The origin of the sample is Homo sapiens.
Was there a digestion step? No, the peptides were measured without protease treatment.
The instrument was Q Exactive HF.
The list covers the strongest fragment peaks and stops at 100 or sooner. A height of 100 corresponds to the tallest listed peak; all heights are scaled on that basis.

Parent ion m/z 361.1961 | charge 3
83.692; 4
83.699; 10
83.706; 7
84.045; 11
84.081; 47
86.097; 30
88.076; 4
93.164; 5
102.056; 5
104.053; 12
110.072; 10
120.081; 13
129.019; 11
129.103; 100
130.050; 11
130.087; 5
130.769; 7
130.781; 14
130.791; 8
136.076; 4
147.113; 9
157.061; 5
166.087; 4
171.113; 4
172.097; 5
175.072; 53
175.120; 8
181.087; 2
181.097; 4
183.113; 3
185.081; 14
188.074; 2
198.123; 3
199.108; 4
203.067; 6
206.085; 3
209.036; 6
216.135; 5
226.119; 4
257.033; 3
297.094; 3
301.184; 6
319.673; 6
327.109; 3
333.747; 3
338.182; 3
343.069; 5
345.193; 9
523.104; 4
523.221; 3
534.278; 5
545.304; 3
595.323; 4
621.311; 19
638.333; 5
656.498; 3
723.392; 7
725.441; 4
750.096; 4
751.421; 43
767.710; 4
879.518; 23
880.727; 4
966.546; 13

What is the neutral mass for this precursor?
1080.566 Da, found by subtracting 1.00728 from the m/z and multiplying the difference by 3.

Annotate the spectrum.
imm(K-NH3): 84.081
imm(L/I): 86.097
imm(Y): 136.076
b3++: 166.087
a2+: 175.072
y1+: 175.120
b2+: 203.067
y5++: 319.673
y2+: 338.182
y4-NH3+: 534.278
y5-NH3+: 621.311
y5+: 638.333
y6+: 751.421
y7+: 879.518
y8+: 966.546

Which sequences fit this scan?
DSKLSGRYR
Chance of being right: 0.99

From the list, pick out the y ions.
y1, y2, y5, y6, y7 and y8.

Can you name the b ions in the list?
b2 and b3.